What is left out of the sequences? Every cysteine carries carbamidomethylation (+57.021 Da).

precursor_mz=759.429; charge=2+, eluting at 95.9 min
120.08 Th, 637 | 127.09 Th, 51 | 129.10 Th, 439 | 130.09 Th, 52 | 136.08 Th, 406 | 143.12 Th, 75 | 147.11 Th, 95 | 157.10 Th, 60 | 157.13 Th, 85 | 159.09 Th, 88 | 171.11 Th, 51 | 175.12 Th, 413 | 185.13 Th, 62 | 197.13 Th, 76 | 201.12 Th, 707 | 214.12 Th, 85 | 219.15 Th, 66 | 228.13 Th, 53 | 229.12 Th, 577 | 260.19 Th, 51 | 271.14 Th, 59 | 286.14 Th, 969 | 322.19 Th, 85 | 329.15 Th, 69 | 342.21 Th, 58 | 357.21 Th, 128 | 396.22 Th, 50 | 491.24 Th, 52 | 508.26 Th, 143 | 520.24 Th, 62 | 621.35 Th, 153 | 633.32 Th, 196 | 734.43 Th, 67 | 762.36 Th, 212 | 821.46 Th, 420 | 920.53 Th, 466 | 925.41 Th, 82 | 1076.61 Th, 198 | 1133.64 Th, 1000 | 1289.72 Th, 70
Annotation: 175.12 is y1; 322.19 is y2; 508.26 is y3; 621.35 is y4; 734.43 is y5; 821.46 is y6; 920.53 is y7; 1076.61 is y9; 1133.64 is y10; 1289.72 is y12; 229.12 is b2; 286.14 is b3; 491.24 is y3-NH3; 201.12 is a2; 129.10 is internal GV-CO; 143.12 is internal LG-CO; 157.10 is internal GV; 171.11 is internal LG; 214.12 is internal GVG; 120.08 is immonium F; 159.09 is immonium W
Best match: DLGVGGVVSLLWFR, almost certain
Molecular formula: C72H112N18O18; Theoretical neutral mass: 1516.8402 Da; Explained intensity: 78%; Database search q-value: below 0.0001

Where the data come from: Derived from Phaeodactylum tricornutum. The peptides result from digestion with trypsin. Acquired on Q Exactive Plus.